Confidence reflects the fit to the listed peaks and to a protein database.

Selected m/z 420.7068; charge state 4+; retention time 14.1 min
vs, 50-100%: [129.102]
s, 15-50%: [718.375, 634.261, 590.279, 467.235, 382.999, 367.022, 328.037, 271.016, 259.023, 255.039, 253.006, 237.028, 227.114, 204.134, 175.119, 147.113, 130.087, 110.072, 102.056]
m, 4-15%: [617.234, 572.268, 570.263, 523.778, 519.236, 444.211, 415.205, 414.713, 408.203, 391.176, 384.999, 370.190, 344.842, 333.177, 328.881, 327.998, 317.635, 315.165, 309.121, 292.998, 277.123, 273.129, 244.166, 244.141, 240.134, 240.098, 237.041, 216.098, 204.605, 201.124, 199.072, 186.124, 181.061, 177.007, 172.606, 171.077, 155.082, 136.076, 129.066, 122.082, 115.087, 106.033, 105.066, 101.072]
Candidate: SRM[Oxidation]QDLSQKEQEGK
Reliability: very high, 99%
Elemental formula: C66H114N22O27S; Precursor error: +2.2 ppm; Intensity explained: 44%; Bond coverage: 10 of 13; Observed mass: 1678.798 Da; Stretches of unproven order: S1-R2, S7-Q8, E10-Q11
Annotation: {"immonium Q": 101.072, "immonium E": 102.056, "y1-H2O": 129.102, "y1-NH3": 130.087, "y1": 147.113, "y2-H2O": 186.124, "y2": 204.134, "b2-NH3": 227.114, "b2": 244.141, "b5-NH3++": 309.121, "y3-H2O": 315.165, "b5++": 317.635, "y3": 333.177, "b3": 391.176, "y7-H2O++": 414.713, "y7-NH3++": 415.205, "y4-NH3": 444.211, "y8++": 467.235, "b4": 519.236, "y9++": 523.778, "b5-CH4SO": 570.263, "y5-H2O": 572.268, "y5": 590.279, "b5-NH3": 617.234, "b5": 634.261, "y6": 718.375}

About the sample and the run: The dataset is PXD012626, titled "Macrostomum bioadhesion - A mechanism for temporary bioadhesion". This one is from Macrostomum lignano. Digestion protease: trypsin. Fragmentation by HCD; spectra measured on Q Exactive.